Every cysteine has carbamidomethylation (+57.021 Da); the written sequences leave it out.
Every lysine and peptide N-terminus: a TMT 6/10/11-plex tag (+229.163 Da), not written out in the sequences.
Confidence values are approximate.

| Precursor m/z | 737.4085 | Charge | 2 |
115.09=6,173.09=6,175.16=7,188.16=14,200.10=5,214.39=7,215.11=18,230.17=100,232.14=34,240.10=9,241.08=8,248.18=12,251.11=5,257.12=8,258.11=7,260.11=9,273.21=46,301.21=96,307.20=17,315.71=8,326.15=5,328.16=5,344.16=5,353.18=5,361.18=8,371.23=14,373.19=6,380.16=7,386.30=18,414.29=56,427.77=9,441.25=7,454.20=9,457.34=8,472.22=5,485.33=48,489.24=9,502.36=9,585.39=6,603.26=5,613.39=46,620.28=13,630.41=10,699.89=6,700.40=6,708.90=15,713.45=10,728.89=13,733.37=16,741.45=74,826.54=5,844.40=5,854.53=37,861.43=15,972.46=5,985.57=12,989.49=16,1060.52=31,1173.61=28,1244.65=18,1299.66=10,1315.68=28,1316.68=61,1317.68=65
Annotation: y2 at 232.14 | y3 at 361.18 | y4 at 489.24 | y5 at 620.28 | y6 at 733.37 | y7 at 861.43 | y8 at 989.49 | y9 at 1060.52 | y10 at 1173.61 | b1 at 301.21 | b2 at 414.29 | b3 at 485.33 | b4 at 613.39 | b5 at 741.45 | b6 at 854.53 | b7 at 985.57 | b10++ at 699.89 | y2-NH3 at 215.11 | y3-NH3 at 344.16 | y4-NH3 at 472.22 | y5-NH3 at 603.26 | y7-NH3 at 844.40 | y8-NH3 at 972.46 | a1 at 273.21 | a2 at 386.30 | a3 at 457.34 | a4 at 585.39 | a5 at 713.45 | a6 at 826.54 | p-NH3++ at 728.89 | AQ internal at 200.10 | QE-H2O internal at 240.10 | QQ internal at 257.12 | QE internal at 258.11 | MQ internal at 260.11 | AQQ internal at 328.16 | QLM internal at 373.19 | LAQQ internal at 441.25 | tag ion at 230.17 | b10++ M+1 at 700.40
Proposed peptide: ALAQQLMQERG (confidence 99%)
Mods: only the fixed ones; Formula: C59[13C]4H109N18[15N]O19S; Theoretical neutral mass: 1472.7972 Da; Precursor mass error: +3.5 ppm; Bonds covered: 10 of 10; Order taken from the database: none

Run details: The proteins were cleaved with trypsin.